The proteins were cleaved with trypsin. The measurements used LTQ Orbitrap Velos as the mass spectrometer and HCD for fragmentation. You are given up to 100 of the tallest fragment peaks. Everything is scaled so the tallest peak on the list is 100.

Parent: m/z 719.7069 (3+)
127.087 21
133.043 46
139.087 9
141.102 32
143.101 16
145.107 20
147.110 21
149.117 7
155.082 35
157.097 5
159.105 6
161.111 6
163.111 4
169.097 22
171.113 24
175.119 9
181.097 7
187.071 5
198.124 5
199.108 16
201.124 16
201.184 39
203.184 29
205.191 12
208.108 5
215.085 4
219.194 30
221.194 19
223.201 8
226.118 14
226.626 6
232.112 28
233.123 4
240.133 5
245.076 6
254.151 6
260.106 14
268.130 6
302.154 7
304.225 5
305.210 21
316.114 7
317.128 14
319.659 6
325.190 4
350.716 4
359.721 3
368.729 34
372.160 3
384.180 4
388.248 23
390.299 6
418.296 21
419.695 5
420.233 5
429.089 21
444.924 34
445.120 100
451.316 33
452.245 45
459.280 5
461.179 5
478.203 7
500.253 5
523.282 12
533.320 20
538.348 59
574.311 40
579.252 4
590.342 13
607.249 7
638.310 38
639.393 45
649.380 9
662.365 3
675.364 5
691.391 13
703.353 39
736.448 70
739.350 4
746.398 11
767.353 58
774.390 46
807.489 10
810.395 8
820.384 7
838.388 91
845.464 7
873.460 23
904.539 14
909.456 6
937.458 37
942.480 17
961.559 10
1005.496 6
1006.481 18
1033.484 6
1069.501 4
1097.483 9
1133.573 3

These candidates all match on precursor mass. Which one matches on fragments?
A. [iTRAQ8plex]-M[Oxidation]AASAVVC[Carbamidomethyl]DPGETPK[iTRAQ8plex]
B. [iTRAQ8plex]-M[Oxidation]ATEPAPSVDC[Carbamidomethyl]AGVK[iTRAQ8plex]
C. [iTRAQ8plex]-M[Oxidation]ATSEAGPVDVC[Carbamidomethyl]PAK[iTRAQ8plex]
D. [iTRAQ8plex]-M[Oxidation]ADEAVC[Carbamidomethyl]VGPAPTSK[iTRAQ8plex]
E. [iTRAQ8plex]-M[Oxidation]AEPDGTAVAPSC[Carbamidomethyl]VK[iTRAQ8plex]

The answer is D.

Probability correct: 0.99
Peaks accounted for: {"133.043": "C(cam) immonium", "226.118": "GPA internal", "254.151": "VGP internal", "305.210": "cleaved tag", "316.114": "ADE internal", "317.128": "C[Carbamidomethyl]VG internal", "325.190": "VGPA internal", "359.721": "y4-H2O++", "368.729": "y4++", "451.316": "y1", "452.245": "b1", "459.280": "b2-CH4SO", "523.282": "b2", "538.348": "y2", "574.311": "b3-CH4SO", "638.310": "b3", "639.393": "y3", "703.353": "b4-CH4SO", "736.448": "y4", "739.350": "a4", "767.353": "b4", "774.390": "b5-CH4SO", "807.489": "y5", "810.395": "a5", "820.384": "b5-H2O", "838.388": "b5", "873.460": "b6-CH4SO", "904.539": "y6", "909.456": "a6", "937.458": "b6", "961.559": "y7", "1033.484": "b7-CH4SO", "1069.501": "a7", "1097.483": "b7"}